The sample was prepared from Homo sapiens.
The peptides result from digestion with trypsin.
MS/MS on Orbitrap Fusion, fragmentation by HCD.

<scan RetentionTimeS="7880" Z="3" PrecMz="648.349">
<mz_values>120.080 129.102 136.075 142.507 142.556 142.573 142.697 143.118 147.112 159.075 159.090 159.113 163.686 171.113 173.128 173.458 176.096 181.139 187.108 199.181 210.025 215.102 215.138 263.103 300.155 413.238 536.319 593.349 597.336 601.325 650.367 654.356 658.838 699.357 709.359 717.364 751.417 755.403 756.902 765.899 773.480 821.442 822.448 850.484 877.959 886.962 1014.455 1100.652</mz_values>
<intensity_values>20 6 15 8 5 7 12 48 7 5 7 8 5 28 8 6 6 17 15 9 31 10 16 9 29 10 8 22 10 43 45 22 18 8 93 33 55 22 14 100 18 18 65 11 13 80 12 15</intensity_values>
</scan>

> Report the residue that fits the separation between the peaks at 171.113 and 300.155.
A difference of 129.042 is observed; it matches glutamate (E), residue mass 129.043.

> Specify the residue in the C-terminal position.
It is arginine (R).

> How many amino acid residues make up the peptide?
Residues: 17.

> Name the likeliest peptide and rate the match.
1. GIEILTDMSR(+6)PVELSDR(+6) 0.99

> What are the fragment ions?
[(143.118, "a2"), (171.113, "b2"), (181.139, "y1"), (215.138, "internal-LT"), (300.155, "b3"), (413.238, "b4"), (601.325, "y10^2"), (658.838, "y11^2"), (709.359, "y12^2"), (756.902, "y13-18^2"), (765.899, "y13^2"), (821.442, "y7"), (822.448, "y14^2"), (877.959, "y15-18^2"), (886.962, "y15^2")]

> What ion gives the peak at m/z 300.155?
You are looking at b3 at m/z 300.155, which corresponds to the first 3 residues (GIE), charge 1+.

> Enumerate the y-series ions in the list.
y1, y7, y10, y11, y12, y13, y14 and y15.